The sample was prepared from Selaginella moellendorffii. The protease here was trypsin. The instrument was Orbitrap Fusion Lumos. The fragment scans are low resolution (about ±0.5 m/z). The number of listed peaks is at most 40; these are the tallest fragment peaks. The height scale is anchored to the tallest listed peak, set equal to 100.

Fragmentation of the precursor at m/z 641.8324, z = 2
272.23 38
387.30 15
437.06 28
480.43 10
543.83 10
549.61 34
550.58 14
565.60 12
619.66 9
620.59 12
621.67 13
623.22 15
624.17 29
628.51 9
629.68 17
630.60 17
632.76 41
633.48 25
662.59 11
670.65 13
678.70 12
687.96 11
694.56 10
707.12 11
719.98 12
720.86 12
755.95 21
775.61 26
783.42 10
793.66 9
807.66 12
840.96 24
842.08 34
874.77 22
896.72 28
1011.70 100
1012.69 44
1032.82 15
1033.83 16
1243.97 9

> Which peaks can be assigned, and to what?
y2 +PR at 272.23, y3 +D at 387.30, y6 +QFI at 775.61, y7 +V at 874.77, b7 at 783.42, b8 +I at 896.72, b9 +D at 1011.70, y5-NH3 at 630.60, a5 at 480.43, p-H2O++ at 632.76, b9 iso1 at 1012.69

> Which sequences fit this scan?
GFGFVQFIDPR
Reliability: secure

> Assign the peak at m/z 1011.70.
Peak at m/z 1011.70, assigned b9: the first 9 residues (GFGFVQFID), charge 1+.

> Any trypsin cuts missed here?
Zero missed sites.